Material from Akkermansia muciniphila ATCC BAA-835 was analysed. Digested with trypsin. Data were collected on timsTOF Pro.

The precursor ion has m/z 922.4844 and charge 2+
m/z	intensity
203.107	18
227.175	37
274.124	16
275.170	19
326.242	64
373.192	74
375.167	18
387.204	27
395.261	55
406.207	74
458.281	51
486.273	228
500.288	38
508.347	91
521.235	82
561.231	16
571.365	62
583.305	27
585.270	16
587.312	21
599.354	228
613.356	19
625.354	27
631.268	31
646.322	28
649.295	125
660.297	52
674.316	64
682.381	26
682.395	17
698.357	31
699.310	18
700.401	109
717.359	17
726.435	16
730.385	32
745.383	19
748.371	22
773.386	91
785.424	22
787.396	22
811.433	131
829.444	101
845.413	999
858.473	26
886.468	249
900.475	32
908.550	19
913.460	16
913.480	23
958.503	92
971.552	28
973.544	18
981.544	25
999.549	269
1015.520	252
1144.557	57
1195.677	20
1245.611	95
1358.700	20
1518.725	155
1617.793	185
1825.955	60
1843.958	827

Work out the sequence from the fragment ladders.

The uncharged mass of the precursor at m/z 922.4844 (2+) is 1842.954 Da.

y ladder (C-terminus first), start = water + proton (19.018):
y2 275.170: +256.152 = possibly K + Q
y3 406.207: +131.037 = M
y4 521.235: +115.028 = D
y5 649.295: +128.060 = Q
y6 748.371: +99.076 = V
y7 845.413: +97.042 = P
y8 958.503: +113.090 = L/I
y9 1015.520: +57.017 = G
y10 1144.557: +129.037 = E
y11 1245.611: +101.054 = T
y12 1358.700: +113.089 = L/I
y13 1518.725: +160.025 = C(+57.02)
y14 1617.793: +99.068 = V
Beyond the last y ion, up to the whole peptide (MH+): 226.17 = perhaps L/I + L/I

For the b series, read from the N-terminus and start from a proton (1.007):
b2 227.175: +226.168 = perhaps L/I + L/I
b3 326.242: +99.067 = V
b4 486.273: +160.031 = C(+57.02)
b5 599.354: +113.081 = L/I
b6 700.401: +101.047 = T
b7 829.444: +129.043 = E
b8 886.468: +57.024 = G
b9 999.549: +113.081 = L/I
b11 1195.677: +196.128 = possibly P + V

Result: [226.168]VC[Carbamidomethyl]LTEGLPVQDM[256.152], incomplete where a mass is shown. Each L may be isoleucine.

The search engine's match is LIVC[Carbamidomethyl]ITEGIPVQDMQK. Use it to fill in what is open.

The gap of 226.168 is LI, calculated 226.168.
The gap of 256.152 is QK, calculated 256.154.
The peptide's calculated mass is 1842.958 Da.

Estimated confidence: 0.99
Labelled peaks: 275.170 y2 | 406.207 y3 | 521.235 y4 | 649.295 y5 | 748.371 y6 | 845.413 y7 | 958.503 y8 | 1015.520 y9 | 1144.557 y10 | 1245.611 y11 | 1358.700 y12 | 1518.725 y13 | 1617.793 y14 | 227.175 b2 | 326.242 b3 | 486.273 b4 | 599.354 b5 | 700.401 b6 | 829.444 b7 | 886.468 b8 | 999.549 b9 | 1195.677 b11 | 682.395 b6-H2O | 811.433 b7-H2O | 981.544 b9-H2O | 458.281 a4 | 571.365 a5 | 858.473 a8 | 971.552 a9 | 913.480 p-H2O^2+ | 1843.958 p | 375.167 int. C[Carbamidomethyl]IT | 699.310 int. PVQDMQ